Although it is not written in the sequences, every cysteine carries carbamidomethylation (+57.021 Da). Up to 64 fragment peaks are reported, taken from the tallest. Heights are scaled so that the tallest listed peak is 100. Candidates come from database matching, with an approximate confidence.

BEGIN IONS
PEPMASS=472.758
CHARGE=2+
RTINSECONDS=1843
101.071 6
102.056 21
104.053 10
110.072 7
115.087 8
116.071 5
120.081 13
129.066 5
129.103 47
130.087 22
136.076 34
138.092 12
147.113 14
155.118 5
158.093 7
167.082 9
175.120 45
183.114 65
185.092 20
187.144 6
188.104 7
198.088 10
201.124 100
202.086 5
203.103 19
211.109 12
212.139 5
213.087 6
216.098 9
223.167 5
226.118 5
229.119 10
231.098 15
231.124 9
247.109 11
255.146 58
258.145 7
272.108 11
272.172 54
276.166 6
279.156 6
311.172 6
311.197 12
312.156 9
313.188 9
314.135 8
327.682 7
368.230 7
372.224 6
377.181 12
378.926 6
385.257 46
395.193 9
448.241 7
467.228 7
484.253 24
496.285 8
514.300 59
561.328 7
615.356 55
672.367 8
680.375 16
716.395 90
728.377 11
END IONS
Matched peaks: 175.120 y1 +R, 272.172 y2 +P, 385.257 y3 +L, 514.300 y4 +E, 716.395 y6 +TT, 229.119 b2 +EV, 158.093 y1-NH3, 255.146 y2-NH3, 368.230 y3-NH3, 496.285 y4-H2O, 211.109 b2-H2O, 312.156 b3-H2O, 102.056 a1, 201.124 a2, 185.092 TT-H2O internal, 203.103 TT internal, 213.087 TE-H2O internal, 231.098 TE internal
Best hit: EVTTELPR
Confidence: very high, 99%
Mods: none; Chemical formula: C40H69N11O15; Cleavages seen: 5 of 7; From protein: Electron transport complex, RnfABCDGE type, G subunit (rnfG, A0A0B7GRV7); Residues: 57-64; Measured neutral mass: 943.501 Da

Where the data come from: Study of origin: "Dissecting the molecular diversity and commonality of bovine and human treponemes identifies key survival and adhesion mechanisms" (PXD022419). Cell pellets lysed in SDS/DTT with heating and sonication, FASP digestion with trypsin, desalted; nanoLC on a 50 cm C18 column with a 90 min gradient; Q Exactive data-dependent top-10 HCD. Digestion enzyme: trypsin. The experiment used Q Exactive as its mass spectrometer.